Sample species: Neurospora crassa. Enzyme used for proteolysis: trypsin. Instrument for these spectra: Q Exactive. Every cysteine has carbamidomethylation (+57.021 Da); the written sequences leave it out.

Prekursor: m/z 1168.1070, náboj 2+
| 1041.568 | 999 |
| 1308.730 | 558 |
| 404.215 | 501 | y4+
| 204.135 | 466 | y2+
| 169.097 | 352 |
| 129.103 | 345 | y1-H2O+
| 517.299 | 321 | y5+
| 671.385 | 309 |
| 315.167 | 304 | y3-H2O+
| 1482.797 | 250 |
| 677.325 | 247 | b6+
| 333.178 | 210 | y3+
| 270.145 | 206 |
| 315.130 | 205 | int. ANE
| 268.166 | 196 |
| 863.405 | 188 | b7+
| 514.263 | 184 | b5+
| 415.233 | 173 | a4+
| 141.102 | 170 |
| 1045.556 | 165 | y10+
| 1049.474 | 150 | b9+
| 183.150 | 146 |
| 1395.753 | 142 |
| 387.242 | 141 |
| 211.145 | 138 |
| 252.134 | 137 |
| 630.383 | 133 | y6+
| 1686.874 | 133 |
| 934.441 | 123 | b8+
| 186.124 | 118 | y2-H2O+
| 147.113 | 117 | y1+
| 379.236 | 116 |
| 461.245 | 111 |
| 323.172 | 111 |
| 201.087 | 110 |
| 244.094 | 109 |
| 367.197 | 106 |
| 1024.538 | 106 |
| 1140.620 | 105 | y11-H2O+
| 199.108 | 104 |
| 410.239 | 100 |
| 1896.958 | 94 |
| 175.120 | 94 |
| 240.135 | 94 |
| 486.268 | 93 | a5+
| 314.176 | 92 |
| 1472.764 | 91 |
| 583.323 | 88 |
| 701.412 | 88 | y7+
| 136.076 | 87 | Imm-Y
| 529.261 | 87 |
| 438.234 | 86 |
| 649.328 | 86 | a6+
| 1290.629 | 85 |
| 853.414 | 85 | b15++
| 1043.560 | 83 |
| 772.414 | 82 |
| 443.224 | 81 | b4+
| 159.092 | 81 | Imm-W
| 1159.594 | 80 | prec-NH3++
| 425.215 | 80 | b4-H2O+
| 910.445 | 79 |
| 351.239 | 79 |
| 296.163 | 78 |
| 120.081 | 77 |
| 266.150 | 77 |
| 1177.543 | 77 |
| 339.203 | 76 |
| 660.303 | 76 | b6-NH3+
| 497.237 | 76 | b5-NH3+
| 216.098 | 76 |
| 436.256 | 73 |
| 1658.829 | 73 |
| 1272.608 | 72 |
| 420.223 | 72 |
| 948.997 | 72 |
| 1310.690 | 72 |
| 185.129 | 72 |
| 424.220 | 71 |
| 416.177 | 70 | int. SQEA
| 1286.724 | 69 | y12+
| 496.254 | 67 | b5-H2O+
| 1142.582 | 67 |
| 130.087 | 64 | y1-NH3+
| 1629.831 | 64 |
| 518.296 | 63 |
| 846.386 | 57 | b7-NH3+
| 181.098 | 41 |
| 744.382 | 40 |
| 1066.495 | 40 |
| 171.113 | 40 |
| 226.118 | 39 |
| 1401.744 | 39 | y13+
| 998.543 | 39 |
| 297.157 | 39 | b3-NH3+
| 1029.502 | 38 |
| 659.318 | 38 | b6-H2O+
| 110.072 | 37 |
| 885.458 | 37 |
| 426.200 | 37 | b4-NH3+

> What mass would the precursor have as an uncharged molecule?
The expression (m/z − 1.00728) × 2 evaluates to 2334.199 Da.

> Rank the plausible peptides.
* KANEAYWADKISQEALLAEGK: 0.99

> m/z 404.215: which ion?
m/z 404.215 is assigned as y4+, that is, the last 4 residues (AEGK), charge 1+.

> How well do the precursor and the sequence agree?
The deviation from the calculated m/z of 1168.1001 is +5.9 ppm.

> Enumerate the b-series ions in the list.
b4, b5, b6, b7, b8, b9 and b15.